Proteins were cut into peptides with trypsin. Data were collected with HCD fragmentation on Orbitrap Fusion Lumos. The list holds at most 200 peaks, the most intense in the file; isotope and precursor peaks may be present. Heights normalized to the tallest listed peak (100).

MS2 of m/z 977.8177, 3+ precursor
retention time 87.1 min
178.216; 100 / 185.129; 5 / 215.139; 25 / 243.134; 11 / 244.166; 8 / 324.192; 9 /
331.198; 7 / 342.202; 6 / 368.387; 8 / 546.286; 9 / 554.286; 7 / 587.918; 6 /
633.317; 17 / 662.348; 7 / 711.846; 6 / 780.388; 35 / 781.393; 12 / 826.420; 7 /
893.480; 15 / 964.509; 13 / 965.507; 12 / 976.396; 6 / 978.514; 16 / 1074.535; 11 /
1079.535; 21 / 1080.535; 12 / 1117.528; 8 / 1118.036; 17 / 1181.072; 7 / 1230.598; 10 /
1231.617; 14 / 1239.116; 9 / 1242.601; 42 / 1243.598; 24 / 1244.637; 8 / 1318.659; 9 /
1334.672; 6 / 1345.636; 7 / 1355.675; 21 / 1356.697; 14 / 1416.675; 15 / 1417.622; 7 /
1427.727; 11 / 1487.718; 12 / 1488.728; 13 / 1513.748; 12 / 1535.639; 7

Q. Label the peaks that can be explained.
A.
1242.60 y11+
780.39 y7+
215.14 a2+
1243.60 y11+ isotope
1355.68 y12+
1079.54 y10+
633.32 y6+
893.48 y8+
1488.73 b13-H2O+ isotope
964.51 y9+
1080.54 y10+ isotope
965.51 y9+ isotope
1487.72 b13-H2O+
1513.75 y14+
781.39 y7+ isotope
243.13 b2+
324.19 b3-H2O+
546.29 y5+
244.17 y2+
554.29 b5-H2O+
331.20 y3+
342.20 b3+
185.13 int AL

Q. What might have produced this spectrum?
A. EIVETFANK[+114.0429]SGQSALYDALFSSQSPK 0.99